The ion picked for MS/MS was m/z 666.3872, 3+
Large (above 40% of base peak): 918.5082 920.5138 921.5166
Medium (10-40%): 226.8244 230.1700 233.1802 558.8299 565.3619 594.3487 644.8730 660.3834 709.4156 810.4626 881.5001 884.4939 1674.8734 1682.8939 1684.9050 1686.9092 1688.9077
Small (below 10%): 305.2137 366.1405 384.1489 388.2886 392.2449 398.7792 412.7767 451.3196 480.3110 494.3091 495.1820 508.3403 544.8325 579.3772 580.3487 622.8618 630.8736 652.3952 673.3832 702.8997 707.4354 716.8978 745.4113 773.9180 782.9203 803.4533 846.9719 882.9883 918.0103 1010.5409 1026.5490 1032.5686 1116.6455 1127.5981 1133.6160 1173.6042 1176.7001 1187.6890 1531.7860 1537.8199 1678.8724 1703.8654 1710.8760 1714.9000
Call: [TMTpro]-SK[TMTpro]YEATGSGGK[TMTpro] (secure, 99%)
Bond coverage: 10 of 10 | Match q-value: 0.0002 | From protein: Vitamin B12-dependent ribonucleotide reductase (nrdJ, Q6MNP6) | Position in protein: 210-220 | Organism: Bdellovibrio bacteriovorus | Residues whose order the peaks leave open: none
Peaks accounted for: 305.21 (tag ion), 392.24 (b1), 412.78 (b2^2+), 451.32 (y1), 494.31 (b3^2+), 508.34 (y2), 558.83 (b4^2+), 565.36 (y3), 594.35 (b5^2+), 644.87 (b6^2+), 652.40 (y4), 660.38 (parent-18^3+), 673.38 (b7^2+), 709.42 (y5), 716.90 (b8^2+), 745.41 (b9^2+), 773.92 (b10^2+), 803.45 (y10^2+), 810.46 (y6), 881.50 (y7), 1010.54 (y8), 1116.65 (b4), 1173.60 (y9), 1187.69 (b5)

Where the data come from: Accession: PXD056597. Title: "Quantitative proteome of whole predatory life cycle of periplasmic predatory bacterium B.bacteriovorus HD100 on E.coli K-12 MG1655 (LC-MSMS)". The sample analysed here came from Bdellovibrio bacteriovorus HD100. Cleavage enzyme: trypsin. Instrument for these spectra: Orbitrap Fusion Lumos.